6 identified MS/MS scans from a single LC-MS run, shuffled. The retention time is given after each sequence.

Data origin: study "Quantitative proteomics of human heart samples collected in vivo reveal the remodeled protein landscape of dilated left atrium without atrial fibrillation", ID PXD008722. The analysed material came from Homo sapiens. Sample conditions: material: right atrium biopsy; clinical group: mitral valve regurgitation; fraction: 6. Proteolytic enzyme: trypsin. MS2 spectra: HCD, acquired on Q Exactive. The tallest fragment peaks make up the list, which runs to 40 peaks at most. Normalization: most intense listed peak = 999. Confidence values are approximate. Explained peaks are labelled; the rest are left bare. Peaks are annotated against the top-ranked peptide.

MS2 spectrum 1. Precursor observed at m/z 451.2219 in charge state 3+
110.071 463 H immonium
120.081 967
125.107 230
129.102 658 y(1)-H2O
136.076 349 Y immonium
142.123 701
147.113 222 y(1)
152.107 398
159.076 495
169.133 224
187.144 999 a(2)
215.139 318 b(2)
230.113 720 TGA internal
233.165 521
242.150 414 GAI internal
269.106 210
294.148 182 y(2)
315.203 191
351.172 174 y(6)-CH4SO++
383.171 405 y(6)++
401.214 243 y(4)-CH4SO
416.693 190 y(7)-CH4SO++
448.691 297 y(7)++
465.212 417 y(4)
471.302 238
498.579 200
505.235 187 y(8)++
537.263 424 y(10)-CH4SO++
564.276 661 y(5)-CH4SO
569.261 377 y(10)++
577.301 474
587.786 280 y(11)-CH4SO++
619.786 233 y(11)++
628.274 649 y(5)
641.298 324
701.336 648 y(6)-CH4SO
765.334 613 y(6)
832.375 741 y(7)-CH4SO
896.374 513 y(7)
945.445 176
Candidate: LTGAIMHYGNM(+15.99)K
How sure: very strong
Other candidates: none
Recorded at 21.3 min

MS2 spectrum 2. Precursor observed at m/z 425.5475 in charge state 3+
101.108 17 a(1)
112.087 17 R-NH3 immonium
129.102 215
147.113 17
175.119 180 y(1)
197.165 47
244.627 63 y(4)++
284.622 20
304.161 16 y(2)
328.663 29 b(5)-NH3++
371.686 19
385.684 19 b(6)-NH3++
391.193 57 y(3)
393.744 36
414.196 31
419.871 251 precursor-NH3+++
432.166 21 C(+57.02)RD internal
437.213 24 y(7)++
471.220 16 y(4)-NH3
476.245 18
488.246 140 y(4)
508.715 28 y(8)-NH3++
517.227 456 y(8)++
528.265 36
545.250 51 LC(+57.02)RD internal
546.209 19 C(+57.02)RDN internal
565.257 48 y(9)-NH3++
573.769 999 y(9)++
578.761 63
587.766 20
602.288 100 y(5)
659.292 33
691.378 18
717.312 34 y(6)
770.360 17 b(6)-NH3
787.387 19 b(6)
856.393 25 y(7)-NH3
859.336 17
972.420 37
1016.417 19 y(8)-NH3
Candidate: KLC(+57.02)RDNPSER
How sure: very strong
Other candidates: none
Recorded at 5.6 min

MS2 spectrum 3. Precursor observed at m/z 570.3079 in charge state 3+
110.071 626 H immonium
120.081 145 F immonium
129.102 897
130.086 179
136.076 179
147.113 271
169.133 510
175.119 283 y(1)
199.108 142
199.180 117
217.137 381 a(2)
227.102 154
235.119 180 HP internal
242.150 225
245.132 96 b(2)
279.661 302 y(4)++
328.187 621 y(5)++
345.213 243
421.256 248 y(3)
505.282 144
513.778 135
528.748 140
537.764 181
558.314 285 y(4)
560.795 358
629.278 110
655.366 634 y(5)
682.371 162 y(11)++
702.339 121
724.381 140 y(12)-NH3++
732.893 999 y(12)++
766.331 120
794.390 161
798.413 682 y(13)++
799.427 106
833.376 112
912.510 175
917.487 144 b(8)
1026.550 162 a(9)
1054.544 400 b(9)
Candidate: LMTNLRSTHPHFVR
How sure: strong
Other candidates: none
Recorded at 21.3 min

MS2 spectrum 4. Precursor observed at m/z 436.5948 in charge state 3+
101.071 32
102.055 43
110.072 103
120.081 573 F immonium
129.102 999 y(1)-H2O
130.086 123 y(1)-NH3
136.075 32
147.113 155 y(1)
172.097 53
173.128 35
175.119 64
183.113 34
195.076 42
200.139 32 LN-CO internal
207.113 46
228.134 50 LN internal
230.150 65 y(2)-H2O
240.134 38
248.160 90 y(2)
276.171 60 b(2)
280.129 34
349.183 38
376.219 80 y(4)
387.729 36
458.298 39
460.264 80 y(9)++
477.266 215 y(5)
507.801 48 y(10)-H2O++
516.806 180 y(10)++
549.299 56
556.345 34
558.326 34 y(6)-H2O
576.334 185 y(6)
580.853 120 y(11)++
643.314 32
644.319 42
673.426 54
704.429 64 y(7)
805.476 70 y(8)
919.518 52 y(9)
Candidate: FKLNTKVTGATK
How sure: very strong
Other candidates: none
Recorded at 17.3 min

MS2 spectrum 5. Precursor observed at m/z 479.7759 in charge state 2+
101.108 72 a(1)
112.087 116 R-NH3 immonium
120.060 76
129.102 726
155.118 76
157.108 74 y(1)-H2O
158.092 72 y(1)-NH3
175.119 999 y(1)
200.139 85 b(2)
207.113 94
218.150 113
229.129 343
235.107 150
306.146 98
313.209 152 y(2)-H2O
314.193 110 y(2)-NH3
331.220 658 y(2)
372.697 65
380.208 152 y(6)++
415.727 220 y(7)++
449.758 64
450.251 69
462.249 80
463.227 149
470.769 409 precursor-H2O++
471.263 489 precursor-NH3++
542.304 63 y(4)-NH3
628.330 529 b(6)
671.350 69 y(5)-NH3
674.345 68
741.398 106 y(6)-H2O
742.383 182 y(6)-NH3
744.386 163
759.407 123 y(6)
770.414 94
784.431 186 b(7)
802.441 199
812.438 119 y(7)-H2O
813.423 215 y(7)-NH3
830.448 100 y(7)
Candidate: KAAELDRR
How sure: very strong
Other candidates: none
Recorded at 3.5 min

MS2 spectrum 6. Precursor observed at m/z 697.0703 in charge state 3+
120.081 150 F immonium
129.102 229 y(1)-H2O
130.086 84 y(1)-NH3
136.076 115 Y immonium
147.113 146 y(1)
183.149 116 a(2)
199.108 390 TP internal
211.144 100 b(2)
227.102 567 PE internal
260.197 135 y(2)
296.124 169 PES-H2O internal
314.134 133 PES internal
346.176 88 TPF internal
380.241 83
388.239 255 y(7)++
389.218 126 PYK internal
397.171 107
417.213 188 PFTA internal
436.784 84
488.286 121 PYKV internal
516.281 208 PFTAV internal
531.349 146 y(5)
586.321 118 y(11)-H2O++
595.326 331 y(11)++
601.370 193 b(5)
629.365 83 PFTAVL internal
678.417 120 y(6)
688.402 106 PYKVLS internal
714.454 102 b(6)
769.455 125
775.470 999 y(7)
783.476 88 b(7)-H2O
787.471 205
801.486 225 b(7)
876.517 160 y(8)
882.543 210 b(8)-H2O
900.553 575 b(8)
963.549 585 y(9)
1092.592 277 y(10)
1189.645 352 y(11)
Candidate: LPYKVLSVPESTPFTAVLK
How sure: very strong
Other candidates: none
Recorded at 53.0 min